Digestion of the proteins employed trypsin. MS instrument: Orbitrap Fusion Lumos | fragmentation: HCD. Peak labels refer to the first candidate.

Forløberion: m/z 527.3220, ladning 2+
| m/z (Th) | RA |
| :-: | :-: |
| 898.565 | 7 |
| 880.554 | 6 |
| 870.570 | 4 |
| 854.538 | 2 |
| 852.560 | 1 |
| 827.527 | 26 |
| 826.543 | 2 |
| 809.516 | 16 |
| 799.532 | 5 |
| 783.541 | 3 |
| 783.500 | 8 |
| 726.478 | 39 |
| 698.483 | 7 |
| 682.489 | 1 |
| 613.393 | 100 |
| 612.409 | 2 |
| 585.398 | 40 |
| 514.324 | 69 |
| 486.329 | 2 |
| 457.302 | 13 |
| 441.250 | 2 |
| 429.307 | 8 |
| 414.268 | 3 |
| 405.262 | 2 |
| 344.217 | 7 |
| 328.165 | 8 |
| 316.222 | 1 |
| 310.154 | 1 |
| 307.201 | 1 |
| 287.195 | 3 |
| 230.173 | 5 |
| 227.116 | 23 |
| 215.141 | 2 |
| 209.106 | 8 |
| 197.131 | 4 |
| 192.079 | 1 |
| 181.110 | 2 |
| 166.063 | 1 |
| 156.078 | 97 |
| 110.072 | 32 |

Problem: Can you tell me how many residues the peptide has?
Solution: Its length is 9 residues.

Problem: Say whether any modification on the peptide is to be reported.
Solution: Affirmative: a TMT 6/10/11-plex tag on the N-terminus.

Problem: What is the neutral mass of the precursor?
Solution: First m/z − 1.00728, then × 2: 1052.629 Da.

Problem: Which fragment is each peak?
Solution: y1 at 156.078; y2 at 227.116; y3 at 328.165; y4 at 441.250; b1 at 287.195; b2 at 344.217; b3 at 457.302; b4 at 514.324; b5 at 613.393; b6 at 726.478; b7 at 827.527; b8 at 898.565; y2-H2O at 209.106; y3-H2O at 310.154; b7-H2O at 809.516; b8-H2O at 880.554; a2 at 316.222; a3 at 429.307; a4 at 486.329; a5 at 585.398; a6 at 698.483; a7 at 799.532; a8 at 870.570; int(IT-H2O) at 197.131; int(IT) at 215.141; imm H at 110.072; cleaved tag at 230.173

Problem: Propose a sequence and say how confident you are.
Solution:
  (tmt)-GGLGVITAH - confident

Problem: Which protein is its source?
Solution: GHMP kinase (Dhaf_1308, B8G246), residues 253 to 261.

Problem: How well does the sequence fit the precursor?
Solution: Using the theoretical m/z of 527.3163, one obtains an error of +10.7 ppm.